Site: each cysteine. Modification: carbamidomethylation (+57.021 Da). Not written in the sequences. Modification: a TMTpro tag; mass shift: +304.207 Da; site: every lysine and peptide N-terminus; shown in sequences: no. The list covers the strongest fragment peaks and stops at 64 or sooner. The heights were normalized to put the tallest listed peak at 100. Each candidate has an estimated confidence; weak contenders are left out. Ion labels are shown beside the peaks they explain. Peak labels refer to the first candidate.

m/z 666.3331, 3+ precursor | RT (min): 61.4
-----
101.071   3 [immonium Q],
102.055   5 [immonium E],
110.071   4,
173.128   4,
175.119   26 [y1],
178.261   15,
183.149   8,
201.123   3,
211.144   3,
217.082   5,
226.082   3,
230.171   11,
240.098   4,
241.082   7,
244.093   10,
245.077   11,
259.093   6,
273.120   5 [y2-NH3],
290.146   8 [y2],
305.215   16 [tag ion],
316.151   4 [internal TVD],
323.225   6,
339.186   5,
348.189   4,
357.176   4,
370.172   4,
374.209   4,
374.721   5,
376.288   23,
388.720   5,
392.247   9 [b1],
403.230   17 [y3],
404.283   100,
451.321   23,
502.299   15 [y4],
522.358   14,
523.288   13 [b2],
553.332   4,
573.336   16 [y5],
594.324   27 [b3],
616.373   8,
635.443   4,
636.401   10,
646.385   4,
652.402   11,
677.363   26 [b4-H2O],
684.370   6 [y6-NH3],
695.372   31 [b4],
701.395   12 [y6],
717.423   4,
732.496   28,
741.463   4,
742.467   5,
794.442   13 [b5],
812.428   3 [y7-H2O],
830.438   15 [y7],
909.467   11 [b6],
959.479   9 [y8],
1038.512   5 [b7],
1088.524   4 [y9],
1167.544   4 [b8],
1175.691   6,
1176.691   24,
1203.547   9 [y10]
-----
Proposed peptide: SMATVDEEEQAVLDR (99%)
Mods: only the fixed ones
Chemical formula: C76[13C]7H138N20[15N]2O32S
Error: +1.5 ppm
Matched intensity: 44%
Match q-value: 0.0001
Measured neutral mass: 1995.977 Da
Order not shown by the fragments: none

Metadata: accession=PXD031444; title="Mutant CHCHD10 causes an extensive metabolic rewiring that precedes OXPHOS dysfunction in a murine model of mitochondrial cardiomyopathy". The sample originates from Mus musculus. Conditions of this sample: material: heart. Proteins were cut into peptides with trypsin. Mass spectrometer: Orbitrap Fusion Lumos. Fragmentation method: HCD.